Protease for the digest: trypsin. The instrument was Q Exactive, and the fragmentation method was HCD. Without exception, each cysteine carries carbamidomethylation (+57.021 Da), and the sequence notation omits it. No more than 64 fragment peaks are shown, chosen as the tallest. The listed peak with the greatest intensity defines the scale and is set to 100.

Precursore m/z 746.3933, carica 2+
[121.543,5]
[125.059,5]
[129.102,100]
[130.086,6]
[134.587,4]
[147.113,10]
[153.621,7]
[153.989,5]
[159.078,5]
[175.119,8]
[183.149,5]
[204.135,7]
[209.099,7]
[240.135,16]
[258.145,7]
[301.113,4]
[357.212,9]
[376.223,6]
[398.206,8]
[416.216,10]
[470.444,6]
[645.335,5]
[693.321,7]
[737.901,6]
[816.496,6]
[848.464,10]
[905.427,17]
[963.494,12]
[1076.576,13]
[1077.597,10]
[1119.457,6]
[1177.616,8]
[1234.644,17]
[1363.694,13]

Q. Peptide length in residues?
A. 13 amino acid residues.

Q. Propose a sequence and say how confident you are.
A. {"KEGTLDYLRPDGK": 0.99}

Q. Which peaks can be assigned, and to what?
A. 129.102 = y1-H2O | 130.086 = y1-NH3 | 147.113 = y1 | 204.135 = y2 | 240.135 = b2-H2O | 258.145 = b2 | 398.206 = b4-H2O | 416.216 = b4 | 848.464 = y7 | 963.494 = y8 | 1076.576 = b9 | 1177.616 = y10 | 1234.644 = y11 | 1363.694 = y12